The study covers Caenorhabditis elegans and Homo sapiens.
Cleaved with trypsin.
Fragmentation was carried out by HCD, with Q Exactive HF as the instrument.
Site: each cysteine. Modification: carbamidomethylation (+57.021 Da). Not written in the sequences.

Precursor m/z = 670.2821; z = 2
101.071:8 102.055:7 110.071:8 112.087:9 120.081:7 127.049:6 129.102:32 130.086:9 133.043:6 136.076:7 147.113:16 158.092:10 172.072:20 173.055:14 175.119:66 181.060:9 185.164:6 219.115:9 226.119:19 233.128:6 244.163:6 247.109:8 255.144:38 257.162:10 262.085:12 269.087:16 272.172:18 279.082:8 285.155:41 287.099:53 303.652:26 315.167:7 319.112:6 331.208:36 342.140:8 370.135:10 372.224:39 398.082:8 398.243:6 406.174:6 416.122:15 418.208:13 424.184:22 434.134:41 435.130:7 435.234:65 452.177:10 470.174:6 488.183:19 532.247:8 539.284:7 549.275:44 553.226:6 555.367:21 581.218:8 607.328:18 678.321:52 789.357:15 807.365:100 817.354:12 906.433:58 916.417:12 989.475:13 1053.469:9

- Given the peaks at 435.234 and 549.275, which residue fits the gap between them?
  Spacing 114.041 -> asparagine (N), residue mass 114.043.

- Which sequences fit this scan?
  DGNM(ox)VEENPYR (confidence 99%)

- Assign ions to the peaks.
  immonium E: 102.055
immonium R-NH3: 112.087
immonium Y: 136.076
y1-NH3: 158.092
internal GN: 172.072
b2: 173.055
y1: 175.119
internal M(ox)V-CO: 219.115
internal M(ox)V: 247.109
internal NM(ox): 262.085
b3-H2O: 269.087
b3: 287.099
b4-CH4SO: 370.135
b4-H2O: 416.122
y3-NH3: 418.208
b4: 434.134
y3: 435.234
y4-NH3: 532.247
y4: 549.275
y5: 678.321
y6-H2O: 789.357
y6: 807.365
y7: 906.433
y8-CH4SO: 989.475
y8: 1053.469